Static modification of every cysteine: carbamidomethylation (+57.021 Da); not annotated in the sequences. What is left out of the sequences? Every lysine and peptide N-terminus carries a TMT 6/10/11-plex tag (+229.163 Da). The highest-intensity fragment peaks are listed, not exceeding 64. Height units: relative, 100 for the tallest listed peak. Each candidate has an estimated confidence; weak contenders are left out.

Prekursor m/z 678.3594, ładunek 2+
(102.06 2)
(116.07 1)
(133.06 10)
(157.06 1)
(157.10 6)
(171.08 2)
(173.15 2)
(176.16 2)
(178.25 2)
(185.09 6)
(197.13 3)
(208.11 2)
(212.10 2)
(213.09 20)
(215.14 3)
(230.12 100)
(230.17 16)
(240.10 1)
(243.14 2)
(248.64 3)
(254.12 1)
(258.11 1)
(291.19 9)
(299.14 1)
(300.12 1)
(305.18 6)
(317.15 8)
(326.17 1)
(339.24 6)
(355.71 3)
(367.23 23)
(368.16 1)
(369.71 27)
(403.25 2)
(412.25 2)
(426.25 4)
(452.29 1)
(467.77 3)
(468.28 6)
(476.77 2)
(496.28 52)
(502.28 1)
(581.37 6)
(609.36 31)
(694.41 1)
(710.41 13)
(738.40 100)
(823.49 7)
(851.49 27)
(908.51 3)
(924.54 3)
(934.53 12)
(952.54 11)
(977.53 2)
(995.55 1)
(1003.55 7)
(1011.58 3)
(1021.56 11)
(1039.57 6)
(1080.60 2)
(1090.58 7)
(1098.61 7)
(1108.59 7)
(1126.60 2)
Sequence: HEIEITSSPN
Match probability: 0.99
Mods: only the fixed ones | Elemental formula: C55[13C]4H95N14[15N]O21 | Theoretical neutral mass: 1354.6931 Da | Error: +8.2 ppm | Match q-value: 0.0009 | Protein: Uncharacterized protein (Dhaf_4042, B8FT36) | Specificity: one end was not made by the enzyme | Residues the ladder does not order: none
Assigned peaks:
m/z 102.06: immonium E
m/z 133.06: y1
m/z 157.10: internal-SP-CO
m/z 185.09: internal-SP
m/z 197.13: internal-IT-H2O
m/z 212.10: y2-H2O
m/z 213.09: y2-NH3
m/z 215.14: internal-IT
m/z 230.12: y2
m/z 230.17: cleaved tag
m/z 243.14: internal-EI
m/z 299.14: y3-H2O
m/z 300.12: y3-NH3
m/z 317.15: y3
m/z 339.24: a1
m/z 367.23: b1
m/z 426.25: b5²⁺
m/z 467.77: b6-H2O²⁺
m/z 468.28: a2
m/z 476.77: b6²⁺
m/z 496.28: b2
m/z 581.37: a3
m/z 609.36: b3
m/z 710.41: a4
m/z 738.40: b4
m/z 823.49: a5
m/z 851.49: b5
m/z 924.54: a6
m/z 934.53: b6-H2O
m/z 952.54: b6
m/z 1011.58: a7
m/z 1021.56: b7-H2O
m/z 1039.57: b7
m/z 1098.61: a8
m/z 1108.59: b8-H2O
m/z 1126.60: b8

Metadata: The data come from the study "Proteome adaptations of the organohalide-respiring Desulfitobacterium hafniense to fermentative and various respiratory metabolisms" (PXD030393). Organism: Desulfitobacterium hafniense DCB-2. Experimental condition: strain: DCB-2; material: cells; extract: OFF-Gel peptide fraction; fraction: 01. Enzyme used for proteolysis: trypsin. Instrument: Orbitrap Fusion Lumos; fragmentation: HCD.